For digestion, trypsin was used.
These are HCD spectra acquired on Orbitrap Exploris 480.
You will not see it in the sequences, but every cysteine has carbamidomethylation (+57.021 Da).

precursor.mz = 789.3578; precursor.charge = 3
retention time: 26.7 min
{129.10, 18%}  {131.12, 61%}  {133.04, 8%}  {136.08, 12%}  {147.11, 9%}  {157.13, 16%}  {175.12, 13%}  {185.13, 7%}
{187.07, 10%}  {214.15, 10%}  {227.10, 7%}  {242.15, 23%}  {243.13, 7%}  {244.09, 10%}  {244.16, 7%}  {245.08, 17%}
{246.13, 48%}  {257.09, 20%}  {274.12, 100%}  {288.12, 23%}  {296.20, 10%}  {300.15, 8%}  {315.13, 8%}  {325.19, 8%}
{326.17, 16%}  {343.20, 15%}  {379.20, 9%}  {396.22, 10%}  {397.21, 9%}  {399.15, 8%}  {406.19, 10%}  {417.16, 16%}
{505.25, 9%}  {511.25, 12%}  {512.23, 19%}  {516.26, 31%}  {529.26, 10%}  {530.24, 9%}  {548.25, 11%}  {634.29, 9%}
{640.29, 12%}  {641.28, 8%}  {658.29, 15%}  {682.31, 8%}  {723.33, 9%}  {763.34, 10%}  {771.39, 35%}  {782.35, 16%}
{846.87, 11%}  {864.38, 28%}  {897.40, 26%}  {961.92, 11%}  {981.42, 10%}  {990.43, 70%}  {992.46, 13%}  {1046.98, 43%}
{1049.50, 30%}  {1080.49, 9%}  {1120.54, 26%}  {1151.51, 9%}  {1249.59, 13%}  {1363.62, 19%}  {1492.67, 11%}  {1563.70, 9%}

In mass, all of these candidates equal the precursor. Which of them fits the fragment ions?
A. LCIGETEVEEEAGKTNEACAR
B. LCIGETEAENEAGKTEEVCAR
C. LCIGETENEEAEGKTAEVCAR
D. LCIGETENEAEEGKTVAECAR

Option B. Matched b and y ions by option: 10 for A, 20 for B, 13 for C and 12 for D.

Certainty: 99%
Assignments: 133.04 -> imm. C(cam), 175.12 -> y1, 187.07 -> int. GE, 244.09 -> int. EN, 246.13 -> a2, 274.12 -> b2, 288.12 -> int. GET, 300.15 -> int. IGE, 315.13 -> int. AEN, 406.19 -> y3, 417.16 -> int. GETE, 505.25 -> y4, 634.29 -> y5, 682.31 -> y12 2+, 763.34 -> y6, 782.35 -> y14 2+, 846.87 -> y15 2+, 864.38 -> y7, 897.40 -> y16 2+, 961.92 -> y17 2+, 981.42 -> y18-H2O 2+, 990.43 -> y18 2+, 1046.98 -> y19 2+, 1049.50 -> y9, 1120.54 -> y10, 1249.59 -> y11, 1363.62 -> y12, 1492.67 -> y13, 1563.70 -> y14